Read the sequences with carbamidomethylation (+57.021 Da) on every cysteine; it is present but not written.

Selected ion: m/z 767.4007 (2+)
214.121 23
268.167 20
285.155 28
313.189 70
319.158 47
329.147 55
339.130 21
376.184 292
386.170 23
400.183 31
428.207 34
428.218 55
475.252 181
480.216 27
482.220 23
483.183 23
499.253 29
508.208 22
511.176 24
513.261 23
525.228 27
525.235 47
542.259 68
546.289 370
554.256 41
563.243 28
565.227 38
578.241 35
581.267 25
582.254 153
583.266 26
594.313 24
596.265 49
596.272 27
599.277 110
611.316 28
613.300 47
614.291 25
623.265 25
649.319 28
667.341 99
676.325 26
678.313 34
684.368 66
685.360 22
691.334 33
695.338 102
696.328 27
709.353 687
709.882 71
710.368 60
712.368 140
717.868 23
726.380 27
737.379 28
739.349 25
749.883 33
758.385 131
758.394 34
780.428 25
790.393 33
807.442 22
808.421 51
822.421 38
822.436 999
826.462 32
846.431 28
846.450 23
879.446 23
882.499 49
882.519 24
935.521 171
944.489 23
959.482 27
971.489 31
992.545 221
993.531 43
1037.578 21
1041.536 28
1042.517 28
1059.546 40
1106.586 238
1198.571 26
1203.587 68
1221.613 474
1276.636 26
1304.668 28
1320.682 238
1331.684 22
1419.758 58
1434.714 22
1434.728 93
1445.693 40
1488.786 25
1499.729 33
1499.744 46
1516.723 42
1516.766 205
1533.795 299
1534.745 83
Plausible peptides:
1. VNVDNGILYAVGGDK - 0.99
Molecular formula: C67H108N18O23 | Monoisotopic mass: 1532.7835 Da | Error: +2.2 ppm | Matched intensity: 70% | Backbone bonds with an ion: 12 of 14 | Residues the ladder does not order: G13-K15
Annotated peaks:
214.121	b2
285.155	int(NGI)
313.189	b3
319.158	y3
329.147	int(NVD)
376.184	y4
386.170	int(VDNG)
400.183	int(DNGI)
428.218	b4
475.252	y5
525.228	b5-NH3
542.259	b5
546.289	y6
581.267	b6-H2O
582.254	b6-NH3
599.277	b6
611.316	y12++
684.368	a7
691.334	y7-H2O
695.338	b7-NH3
709.353	y7
712.368	b7
717.868	y14++
758.394	p-H2O++
807.442	b8-H2O
808.421	b8-NH3
822.436	y8
935.521	y9
971.489	b9-NH3
992.545	y10
1041.536	b10-H2O
1042.517	b10-NH3
1059.546	b10
1106.586	y11
1221.613	y12
1320.682	y13
1434.728	y14
1533.795	p

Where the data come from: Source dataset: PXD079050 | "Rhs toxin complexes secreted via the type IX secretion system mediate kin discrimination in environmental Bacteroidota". The sample material stems from Chryseobacterium nematophagum. Recorded for this sample: material: culture supernatant (secreted proteins); genotype: wild type; time: overnight culture; extract: TCA precipitation. Protein digestion was performed with trypsin. What were the spectra measured on? timsTOF HT.